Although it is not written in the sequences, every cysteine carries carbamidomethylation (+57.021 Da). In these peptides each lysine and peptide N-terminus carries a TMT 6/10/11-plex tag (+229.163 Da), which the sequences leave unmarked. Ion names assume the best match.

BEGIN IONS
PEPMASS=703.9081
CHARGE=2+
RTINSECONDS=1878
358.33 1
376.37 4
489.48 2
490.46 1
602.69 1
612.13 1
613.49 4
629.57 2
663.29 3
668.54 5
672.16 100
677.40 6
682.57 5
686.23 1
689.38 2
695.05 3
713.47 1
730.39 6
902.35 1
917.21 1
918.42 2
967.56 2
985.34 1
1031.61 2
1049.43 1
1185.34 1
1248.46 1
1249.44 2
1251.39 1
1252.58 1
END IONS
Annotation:
  376.37 y1
  489.48 y2
  490.46 y2 iso1
  677.40 b4
  695.05 precursor-H2O++
  730.39 y4
  918.42 b6
Candidate peptides:
1. QM(+15.99)GDQLIK (90%)
Mods: oxidation on M2
Molecular formula: C55[13C]8H109N13[15N]2O18S
Precursor error: +0.8 ppm
Intensity explained: 15%
Bond coverage: 3 of 7
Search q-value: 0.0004
Order not fixed by the main ion series: Q1-D4, Q5-L6

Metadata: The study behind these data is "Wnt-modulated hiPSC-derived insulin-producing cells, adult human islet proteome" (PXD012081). Sampled organism(s): Homo sapiens. Recorded for this sample: run type: fraction series; material: hiPSC-derived pancreatic endocrine cells and adult pancreatic islets (mixed in TMT pool); extract: basic pH reversed-phase peptide fraction. The digesting enzyme was trypsin. Fragment spectra were generated by CID and measured on Orbitrap Fusion. Fragments were measured at unit resolution, so match them within 0.5 m/z.